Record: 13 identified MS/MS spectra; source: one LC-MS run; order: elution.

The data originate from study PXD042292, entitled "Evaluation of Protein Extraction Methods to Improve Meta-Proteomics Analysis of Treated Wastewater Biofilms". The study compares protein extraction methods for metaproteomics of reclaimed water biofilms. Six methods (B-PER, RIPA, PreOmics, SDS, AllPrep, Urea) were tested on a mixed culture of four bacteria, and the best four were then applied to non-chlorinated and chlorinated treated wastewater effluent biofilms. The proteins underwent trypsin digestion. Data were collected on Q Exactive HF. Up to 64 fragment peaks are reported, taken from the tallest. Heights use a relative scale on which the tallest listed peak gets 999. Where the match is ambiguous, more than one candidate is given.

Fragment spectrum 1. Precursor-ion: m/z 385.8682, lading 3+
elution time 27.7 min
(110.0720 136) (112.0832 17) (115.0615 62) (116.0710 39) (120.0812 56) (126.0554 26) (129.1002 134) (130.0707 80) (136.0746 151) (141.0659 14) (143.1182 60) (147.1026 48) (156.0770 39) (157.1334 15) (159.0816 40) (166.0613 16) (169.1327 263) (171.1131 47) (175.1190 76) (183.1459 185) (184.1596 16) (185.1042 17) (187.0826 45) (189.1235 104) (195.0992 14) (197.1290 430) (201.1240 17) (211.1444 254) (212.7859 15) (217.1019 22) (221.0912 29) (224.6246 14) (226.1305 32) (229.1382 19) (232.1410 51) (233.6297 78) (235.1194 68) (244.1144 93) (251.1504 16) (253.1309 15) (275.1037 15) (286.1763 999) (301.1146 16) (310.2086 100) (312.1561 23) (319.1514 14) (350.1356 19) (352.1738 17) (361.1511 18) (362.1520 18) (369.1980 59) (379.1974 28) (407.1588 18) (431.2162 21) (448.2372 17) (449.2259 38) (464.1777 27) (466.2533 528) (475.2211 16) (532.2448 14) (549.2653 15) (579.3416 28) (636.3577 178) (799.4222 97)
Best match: IGGEYGIPHGR, near certain
Bonds covered: 8 of 10; Precursor neutral mass: 1154.583 Da; Stretches of unproven order: I1-G2, G3-E4
Fragment annotation:
110.0720: Imm-H
136.0746: Imm-Y
143.1182: a2
171.1131: b2
175.1190: y1
185.1042: y3^2+
232.1410: y2
233.6297: y4^2+
350.1356: internal GEY
352.1738: y3-NH3
369.1980: y3
407.1588: internal GGEY
449.2259: y4-NH3
466.2533: y4
579.3416: y5
636.3577: y6
799.4222: y7

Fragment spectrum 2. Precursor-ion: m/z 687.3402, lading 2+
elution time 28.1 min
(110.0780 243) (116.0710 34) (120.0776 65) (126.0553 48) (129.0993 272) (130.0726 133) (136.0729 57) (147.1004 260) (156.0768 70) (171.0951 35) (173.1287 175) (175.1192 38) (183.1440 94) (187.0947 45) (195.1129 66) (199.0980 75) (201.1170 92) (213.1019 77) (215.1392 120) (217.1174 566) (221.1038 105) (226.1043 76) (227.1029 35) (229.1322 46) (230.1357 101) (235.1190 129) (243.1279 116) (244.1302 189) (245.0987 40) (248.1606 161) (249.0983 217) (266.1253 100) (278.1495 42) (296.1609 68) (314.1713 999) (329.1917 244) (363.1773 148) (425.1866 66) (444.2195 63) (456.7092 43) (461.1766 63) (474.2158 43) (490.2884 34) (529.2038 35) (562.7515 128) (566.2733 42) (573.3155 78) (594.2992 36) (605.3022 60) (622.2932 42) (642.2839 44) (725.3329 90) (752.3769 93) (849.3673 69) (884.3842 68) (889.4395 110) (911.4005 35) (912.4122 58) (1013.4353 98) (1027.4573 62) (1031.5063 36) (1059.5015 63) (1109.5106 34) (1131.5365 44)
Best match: LENQHFDEITK, very likely
Bonds covered: 7 of 10; Precursor neutral mass: 1372.666 Da; Stretches of unproven order: L1-E2, N3-Q4, T10-K11
Fragment annotation:
215.1392: a2
248.1606: y2
490.2884: y4
566.2733: y9^2+
594.2992: a5
605.3022: y5
622.2932: b5
752.3769: y6
884.3842: b7
889.4395: y7
1013.4353: b8
1131.5365: y9

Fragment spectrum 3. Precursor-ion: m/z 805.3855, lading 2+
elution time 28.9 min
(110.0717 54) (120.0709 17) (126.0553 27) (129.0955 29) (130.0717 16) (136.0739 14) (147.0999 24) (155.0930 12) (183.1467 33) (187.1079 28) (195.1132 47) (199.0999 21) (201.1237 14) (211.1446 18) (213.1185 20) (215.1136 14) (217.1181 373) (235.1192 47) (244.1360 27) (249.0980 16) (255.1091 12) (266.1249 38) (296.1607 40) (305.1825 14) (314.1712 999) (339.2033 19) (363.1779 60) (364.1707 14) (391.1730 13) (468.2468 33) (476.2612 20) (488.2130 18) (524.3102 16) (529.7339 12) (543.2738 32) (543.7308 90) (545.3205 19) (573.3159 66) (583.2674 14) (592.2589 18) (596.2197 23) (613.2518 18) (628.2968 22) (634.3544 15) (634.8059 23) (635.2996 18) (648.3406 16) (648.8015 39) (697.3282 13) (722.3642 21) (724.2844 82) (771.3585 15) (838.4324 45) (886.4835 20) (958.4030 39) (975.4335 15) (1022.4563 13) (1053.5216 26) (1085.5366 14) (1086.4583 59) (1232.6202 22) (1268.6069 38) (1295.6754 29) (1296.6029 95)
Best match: NGTFHSAQALDYGTK, very likely
Bonds covered: 4 of 14; Precursor neutral mass: 1608.756 Da; Stretches of unproven order: N1-H5, S6-L10, G13-K15
Fragment annotation:
110.0717: Imm-H
136.0739: Imm-Y
255.1091: b3-H2O
305.1825: y3
468.2468: y4
583.2674: y5
1053.5216: y10

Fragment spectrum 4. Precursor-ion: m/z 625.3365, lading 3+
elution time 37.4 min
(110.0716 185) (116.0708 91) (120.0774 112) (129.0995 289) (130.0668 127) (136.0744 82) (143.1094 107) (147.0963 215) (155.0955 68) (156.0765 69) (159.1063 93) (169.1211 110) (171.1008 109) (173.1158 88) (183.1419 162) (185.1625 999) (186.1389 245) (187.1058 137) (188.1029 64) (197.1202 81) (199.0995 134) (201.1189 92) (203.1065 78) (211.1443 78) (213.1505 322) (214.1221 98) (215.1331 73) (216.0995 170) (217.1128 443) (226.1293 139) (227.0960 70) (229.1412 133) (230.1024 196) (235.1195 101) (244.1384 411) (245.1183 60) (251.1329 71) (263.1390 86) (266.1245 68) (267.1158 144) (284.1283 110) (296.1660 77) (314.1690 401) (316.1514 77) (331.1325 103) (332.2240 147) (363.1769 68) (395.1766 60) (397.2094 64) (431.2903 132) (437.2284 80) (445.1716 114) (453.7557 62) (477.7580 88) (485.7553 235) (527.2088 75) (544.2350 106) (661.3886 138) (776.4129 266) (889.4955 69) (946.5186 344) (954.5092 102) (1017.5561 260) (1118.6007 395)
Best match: LVNTDNVTAGIDTEVGKK, very likely
Bonds covered: 7 of 17; Precursor neutral mass: 1872.988 Da; Stretches of unproven order: L1-V7, T13-V15, G16-K18
Fragment annotation:
185.1625: a2
332.2240: y3
661.3886: y6
776.4129: y7
889.4955: y8
946.5186: y9
1017.5561: y10
1118.6007: y11

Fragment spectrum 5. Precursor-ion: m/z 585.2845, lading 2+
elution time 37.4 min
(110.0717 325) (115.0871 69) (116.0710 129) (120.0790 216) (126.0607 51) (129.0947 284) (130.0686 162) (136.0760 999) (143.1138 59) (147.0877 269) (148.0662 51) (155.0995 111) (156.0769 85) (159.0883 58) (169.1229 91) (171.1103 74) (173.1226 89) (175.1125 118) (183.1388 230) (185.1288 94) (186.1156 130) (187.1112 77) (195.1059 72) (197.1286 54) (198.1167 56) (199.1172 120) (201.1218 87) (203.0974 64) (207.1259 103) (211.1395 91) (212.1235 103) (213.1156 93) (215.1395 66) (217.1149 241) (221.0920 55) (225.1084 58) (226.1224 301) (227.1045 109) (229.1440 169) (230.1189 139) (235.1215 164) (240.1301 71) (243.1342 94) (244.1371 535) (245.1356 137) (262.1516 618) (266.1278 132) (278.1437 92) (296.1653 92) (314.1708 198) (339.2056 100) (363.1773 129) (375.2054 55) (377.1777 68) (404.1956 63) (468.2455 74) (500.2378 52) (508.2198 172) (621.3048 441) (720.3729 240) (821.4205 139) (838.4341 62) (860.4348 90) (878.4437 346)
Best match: GAYGTVIMDSR, near certain
Bonds covered: 7 of 10; Precursor neutral mass: 1168.554 Da; Stretches of unproven order: G1-Y3, S10-R11
Fragment annotation:
136.0760: Imm-Y
262.1516: y2
377.1777: y3
508.2198: y4
621.3048: y5
720.3729: y6
821.4205: y7
860.4348: y8-H2O
878.4437: y8

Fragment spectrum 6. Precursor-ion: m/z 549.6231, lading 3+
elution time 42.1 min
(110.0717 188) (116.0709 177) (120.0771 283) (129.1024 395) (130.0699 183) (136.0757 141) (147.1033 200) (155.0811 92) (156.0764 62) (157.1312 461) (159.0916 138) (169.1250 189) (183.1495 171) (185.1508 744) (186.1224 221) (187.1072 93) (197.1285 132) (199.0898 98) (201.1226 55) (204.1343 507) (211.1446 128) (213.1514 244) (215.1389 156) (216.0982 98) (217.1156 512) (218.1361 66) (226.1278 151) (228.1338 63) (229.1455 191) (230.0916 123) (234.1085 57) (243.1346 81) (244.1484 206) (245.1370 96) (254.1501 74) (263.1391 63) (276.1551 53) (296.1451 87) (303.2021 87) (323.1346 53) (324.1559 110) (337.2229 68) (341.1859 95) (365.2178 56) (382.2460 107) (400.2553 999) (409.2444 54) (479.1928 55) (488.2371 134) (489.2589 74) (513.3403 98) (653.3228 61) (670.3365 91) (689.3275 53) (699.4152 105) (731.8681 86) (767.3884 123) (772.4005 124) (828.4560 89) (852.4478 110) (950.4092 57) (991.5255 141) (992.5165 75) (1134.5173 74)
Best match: IANDNKYEWLPVGK, near certain
Bonds covered: 9 of 13; Precursor neutral mass: 1645.847 Da; Stretches of unproven order: N3-K6, G13-K14
Fragment annotation:
129.1024: y1-H2O
136.0757: Imm-Y
157.1312: a2
159.0916: Imm-W
186.1224: y2-H2O
187.1072: y2-NH3
204.1343: y2
254.1501: internal PVG
303.2021: y3
382.2460: y4-H2O
400.2553: y4
479.1928: internal YEW
513.3403: y5
699.4152: y6
731.8681: y12^2+
767.3884: y13^2+
828.4560: y7
991.5255: y8
1134.5173: b9

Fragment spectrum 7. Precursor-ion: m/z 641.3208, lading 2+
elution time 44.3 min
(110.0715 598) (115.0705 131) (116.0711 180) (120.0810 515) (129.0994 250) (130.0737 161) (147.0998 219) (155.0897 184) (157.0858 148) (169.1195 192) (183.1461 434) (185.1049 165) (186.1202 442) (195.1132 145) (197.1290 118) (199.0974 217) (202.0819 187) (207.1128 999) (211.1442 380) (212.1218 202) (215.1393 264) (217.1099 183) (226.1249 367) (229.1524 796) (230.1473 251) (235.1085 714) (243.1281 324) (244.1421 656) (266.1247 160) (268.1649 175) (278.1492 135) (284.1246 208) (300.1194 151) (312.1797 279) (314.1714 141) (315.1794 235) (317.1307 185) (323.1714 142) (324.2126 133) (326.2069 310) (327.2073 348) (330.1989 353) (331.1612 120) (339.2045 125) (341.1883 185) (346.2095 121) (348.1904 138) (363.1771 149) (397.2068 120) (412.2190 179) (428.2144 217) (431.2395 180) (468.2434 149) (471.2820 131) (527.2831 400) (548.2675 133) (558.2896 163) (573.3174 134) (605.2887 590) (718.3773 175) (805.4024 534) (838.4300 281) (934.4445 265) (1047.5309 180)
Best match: SFLESLGSDQAK, near certain
Bonds covered: 7 of 11; Precursor neutral mass: 1280.627 Da; Stretches of unproven order: S1-F2, S8-D9, Q10-K12
Fragment annotation:
120.0810: Imm-F
207.1128: a2
235.1085: b2
346.2095: y3
348.1904: b3
548.2675: y5
605.2887: y6
718.3773: y7
805.4024: y8
934.4445: y9
1047.5309: y10

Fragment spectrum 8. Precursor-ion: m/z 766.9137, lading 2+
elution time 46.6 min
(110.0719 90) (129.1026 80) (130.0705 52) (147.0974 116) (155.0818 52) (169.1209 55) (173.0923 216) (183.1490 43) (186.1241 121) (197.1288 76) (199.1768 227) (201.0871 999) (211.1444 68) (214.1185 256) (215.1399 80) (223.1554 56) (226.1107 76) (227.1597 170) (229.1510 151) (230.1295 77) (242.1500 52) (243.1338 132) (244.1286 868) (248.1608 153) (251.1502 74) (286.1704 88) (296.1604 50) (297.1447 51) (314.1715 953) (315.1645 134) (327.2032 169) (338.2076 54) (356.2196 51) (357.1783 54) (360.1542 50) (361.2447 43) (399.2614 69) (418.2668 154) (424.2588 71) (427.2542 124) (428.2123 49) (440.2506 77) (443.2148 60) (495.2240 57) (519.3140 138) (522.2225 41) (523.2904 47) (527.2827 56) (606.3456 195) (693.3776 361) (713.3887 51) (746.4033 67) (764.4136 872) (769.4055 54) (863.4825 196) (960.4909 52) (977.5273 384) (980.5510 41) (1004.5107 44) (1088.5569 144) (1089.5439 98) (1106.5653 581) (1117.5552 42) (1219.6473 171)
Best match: AELIENVASSTGLTK, near certain
Bonds covered: 12 of 14; Precursor neutral mass: 1531.813 Da; Stretches of unproven order: A1-E2, T14-K15
Fragment annotation:
129.1026: y1-H2O
173.0923: a2
186.1241: internal NV-CO
197.1288: internal LT-H2O
201.0871: b2
214.1185: internal NV
215.1399: internal LT
243.1338: internal EL
248.1608: y2
296.1604: b3-H2O
314.1715: b3
338.2076: internal ELI-H2O
356.2196: internal ELI
357.1783: internal IEN
361.2447: y3
399.2614: a4
418.2668: y4
427.2542: b4
519.3140: y5
606.3456: y6
693.3776: y7
746.4033: y8-H2O
764.4136: y8
769.4055: b7
863.4825: y9
960.4909: y10-NH3
977.5273: y10
1088.5569: y11-H2O
1089.5439: y11-NH3
1106.5653: y11
1219.6473: y12

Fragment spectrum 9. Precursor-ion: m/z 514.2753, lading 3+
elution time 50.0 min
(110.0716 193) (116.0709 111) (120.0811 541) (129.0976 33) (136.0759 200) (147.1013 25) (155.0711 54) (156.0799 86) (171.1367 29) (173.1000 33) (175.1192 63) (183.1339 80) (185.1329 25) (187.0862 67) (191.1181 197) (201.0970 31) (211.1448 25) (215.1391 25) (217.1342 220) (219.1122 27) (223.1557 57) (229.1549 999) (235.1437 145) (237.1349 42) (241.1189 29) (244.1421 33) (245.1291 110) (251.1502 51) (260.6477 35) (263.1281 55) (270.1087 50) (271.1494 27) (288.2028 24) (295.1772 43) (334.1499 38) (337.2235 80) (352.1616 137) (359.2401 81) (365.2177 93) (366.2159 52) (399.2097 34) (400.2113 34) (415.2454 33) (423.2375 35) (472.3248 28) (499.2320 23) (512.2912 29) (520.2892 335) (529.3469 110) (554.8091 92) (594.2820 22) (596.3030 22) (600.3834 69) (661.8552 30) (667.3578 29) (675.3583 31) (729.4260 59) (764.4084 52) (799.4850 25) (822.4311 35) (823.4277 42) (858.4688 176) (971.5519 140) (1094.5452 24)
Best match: AFDVHIEEAGLALR, near certain
Bonds covered: 11 of 13; Precursor neutral mass: 1539.804 Da; Stretches of unproven order: A1-F2, D3-V4
Fragment annotation:
110.0716: Imm-H
120.0811: Imm-F
175.1192: y1
191.1181: a2
219.1122: b2
288.2028: y2
352.1616: internal DVH
359.2401: y3
365.2177: y7^2+
472.3248: y4
499.2320: internal FDVH
529.3469: y5
554.8091: y10^2+
600.3834: y6
661.8552: y12^2+
729.4260: y7
858.4688: y8
971.5519: y9

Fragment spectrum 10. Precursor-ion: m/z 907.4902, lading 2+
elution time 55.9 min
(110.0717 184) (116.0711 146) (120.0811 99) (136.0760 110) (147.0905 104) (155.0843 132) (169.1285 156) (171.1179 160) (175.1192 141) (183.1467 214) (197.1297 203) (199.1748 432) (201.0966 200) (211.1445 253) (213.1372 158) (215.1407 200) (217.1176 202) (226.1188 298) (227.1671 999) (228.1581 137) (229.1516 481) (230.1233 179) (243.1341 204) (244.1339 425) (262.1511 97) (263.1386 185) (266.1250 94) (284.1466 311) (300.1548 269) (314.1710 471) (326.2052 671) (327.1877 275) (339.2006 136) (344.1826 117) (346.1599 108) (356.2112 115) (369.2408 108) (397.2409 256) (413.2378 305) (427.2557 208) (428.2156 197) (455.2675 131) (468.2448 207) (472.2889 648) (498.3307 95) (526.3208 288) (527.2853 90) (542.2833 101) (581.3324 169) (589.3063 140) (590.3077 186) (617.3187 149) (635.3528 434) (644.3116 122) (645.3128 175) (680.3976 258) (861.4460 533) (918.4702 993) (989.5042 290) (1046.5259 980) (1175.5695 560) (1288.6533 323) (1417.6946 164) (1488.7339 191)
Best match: ILVAELEGAGPEYPLSR, near certain
Bonds covered: 12 of 16; Precursor neutral mass: 1812.966 Da; Stretches of unproven order: I1-V3, P11-E12, P14-L15
Fragment annotation:
136.0760: Imm-Y
175.1192: y1
226.1188: internal AGP
262.1511: y2
300.1548: internal VAE
314.1710: internal AEL
413.2378: internal LVAE
472.2889: y4
498.3307: a5
526.3208: b5
635.3528: y5
861.4460: y7
918.4702: y8
989.5042: y9
1046.5259: y10
1175.5695: y11
1288.6533: y12
1417.6946: y13
1488.7339: y14

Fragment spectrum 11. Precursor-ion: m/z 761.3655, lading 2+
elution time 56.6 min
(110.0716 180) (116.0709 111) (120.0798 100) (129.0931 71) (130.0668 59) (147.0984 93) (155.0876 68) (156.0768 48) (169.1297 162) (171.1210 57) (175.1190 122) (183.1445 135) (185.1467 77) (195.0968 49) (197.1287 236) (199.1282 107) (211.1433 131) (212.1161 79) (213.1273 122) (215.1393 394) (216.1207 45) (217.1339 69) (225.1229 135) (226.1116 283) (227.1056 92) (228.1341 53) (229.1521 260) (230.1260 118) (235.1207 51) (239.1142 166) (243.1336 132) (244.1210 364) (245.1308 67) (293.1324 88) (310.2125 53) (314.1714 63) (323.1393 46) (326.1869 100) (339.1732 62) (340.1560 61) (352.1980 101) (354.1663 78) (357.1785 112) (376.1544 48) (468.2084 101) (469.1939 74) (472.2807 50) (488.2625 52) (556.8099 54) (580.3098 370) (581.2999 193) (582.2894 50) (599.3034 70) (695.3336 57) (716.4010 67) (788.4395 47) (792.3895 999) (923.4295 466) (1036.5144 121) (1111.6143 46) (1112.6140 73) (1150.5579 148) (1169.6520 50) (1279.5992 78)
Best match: ELENLMPDYLER, near certain
Bonds covered: 8 of 11; Precursor neutral mass: 1520.716 Da; Stretches of unproven order: E1-L2, Y9-E11
Fragment annotation:
175.1190: y1
215.1393: a2
225.1229: b2-H2O
228.1341: internal NL
243.1336: b2
245.1308: internal LM
354.1663: b3-H2O
357.1785: internal LEN
468.2084: b4-H2O
469.1939: b4-NH3
580.3098: y4
599.3034: b5
695.3336: y5
792.3895: y6
923.4295: y7
1036.5144: y8
1150.5579: y9
1279.5992: y10

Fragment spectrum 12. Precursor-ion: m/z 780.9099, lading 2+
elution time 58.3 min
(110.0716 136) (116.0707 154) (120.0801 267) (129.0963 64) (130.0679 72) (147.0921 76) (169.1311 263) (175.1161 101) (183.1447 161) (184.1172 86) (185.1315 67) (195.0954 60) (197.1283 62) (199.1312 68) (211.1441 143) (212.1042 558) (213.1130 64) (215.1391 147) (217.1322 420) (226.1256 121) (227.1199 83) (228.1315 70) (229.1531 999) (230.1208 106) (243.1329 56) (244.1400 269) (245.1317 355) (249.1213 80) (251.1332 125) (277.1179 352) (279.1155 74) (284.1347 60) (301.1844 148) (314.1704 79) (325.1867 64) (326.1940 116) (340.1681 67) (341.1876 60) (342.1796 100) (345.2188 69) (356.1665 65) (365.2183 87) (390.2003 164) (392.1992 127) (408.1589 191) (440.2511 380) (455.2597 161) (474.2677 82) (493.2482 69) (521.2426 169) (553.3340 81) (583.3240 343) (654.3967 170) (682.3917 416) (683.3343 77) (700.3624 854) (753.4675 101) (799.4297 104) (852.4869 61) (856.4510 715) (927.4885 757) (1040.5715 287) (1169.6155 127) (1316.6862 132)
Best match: IMFEIAGVPEEVAR, near certain
Bonds covered: 9 of 13; Precursor neutral mass: 1559.805 Da; Stretches of unproven order: I1-M2, P9-E10, E11-A13
Fragment annotation:
120.0801: Imm-F
175.1161: y1
227.1199: b2-H2O
245.1317: b2
314.1704: internal EIA
325.1867: internal AGVP
390.2003: internal FEI
392.1992: b3
408.1589: internal MFE
474.2677: y4
493.2482: a4
521.2426: b4
683.3343: y6-NH3
700.3624: y6
799.4297: y7
856.4510: y8
927.4885: y9
1040.5715: y10
1169.6155: y11
1316.6862: y12

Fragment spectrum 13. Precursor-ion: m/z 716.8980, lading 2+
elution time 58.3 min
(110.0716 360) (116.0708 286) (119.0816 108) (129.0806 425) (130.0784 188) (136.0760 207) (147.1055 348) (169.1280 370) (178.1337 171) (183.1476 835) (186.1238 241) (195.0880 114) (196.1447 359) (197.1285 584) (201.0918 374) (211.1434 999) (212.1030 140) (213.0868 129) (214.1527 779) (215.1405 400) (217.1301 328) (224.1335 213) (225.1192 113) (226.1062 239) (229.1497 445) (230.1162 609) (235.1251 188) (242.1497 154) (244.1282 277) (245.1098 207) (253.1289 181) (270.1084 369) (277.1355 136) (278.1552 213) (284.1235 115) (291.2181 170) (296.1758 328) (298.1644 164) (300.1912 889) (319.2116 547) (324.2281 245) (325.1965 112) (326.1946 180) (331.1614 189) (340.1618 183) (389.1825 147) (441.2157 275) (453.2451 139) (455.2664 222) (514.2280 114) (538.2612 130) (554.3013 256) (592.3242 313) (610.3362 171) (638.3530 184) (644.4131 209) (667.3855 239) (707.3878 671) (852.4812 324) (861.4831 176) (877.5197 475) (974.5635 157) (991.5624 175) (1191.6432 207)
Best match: QIAENPILLYMK, near certain
Bonds covered: 7 of 11; Precursor neutral mass: 1431.781 Da; Stretches of unproven order: Q1-I2, A3-E4, P6-I7, M11-K12
Fragment annotation:
136.0760: Imm-Y
214.1527: a2
242.1497: b2
278.1552: y2
441.2157: y3
538.2612: b5-H2O
554.3013: y4
667.3855: y5
861.4831: b8-H2O
877.5197: y7
974.5635: b9-H2O
991.5624: y8
1191.6432: y10